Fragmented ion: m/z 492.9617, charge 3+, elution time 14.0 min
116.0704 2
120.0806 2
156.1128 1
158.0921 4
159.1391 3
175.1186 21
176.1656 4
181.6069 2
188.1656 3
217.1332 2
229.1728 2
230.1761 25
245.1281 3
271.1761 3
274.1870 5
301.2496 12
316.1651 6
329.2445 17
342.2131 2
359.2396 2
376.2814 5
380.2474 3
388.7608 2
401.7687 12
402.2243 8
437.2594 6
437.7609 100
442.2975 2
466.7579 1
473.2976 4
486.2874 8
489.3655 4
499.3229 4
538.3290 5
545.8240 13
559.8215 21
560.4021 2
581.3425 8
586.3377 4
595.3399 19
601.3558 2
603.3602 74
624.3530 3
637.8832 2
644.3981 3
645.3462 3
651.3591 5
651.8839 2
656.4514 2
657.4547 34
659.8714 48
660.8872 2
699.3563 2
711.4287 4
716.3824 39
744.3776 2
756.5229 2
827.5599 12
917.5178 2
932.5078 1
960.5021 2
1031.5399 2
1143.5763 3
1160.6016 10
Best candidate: [TMT6plex]-GDK[TMT6plex]DPFALR (high, 99%)
PTMs: a TMT 6/10/11-plex tag on the N-terminus and a TMT 6/10/11-plex tag on K3 | Molecular formula: C61[13C]8H111N15[15N]2O18 | Precursor mass error: +8.8 ppm | Bond coverage: 7 of 8 | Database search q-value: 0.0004 | Measured neutral mass: 1475.863 Da
What each peak is:
175.1186  y1
359.2396  y3
603.3602  y5
538.3290  y7++
402.2243  b2
380.2474  b3++
437.7609  b4++
486.2874  b5++
559.8215  b6++
595.3399  b7++
651.8839  b8++
158.0921  y1-NH3
271.1761  y2-NH3
342.2131  y3-NH3
586.3377  y5-NH3
473.2976  int. DK[TMT6plex]
120.0806  immonium F

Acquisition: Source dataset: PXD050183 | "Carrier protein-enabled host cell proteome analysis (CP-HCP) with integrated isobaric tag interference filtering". The biological material was derived from Escherichia coli. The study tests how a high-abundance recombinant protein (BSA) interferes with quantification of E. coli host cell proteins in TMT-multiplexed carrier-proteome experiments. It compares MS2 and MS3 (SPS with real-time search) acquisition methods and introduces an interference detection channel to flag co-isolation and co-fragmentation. Recorded for this sample: strain: DH5-alpha; material: cell lysate digest; medium: LB broth. The protease used was trypsin. The peptide ions were fragmented by HCD; the mass spectrometer was Orbitrap Fusion.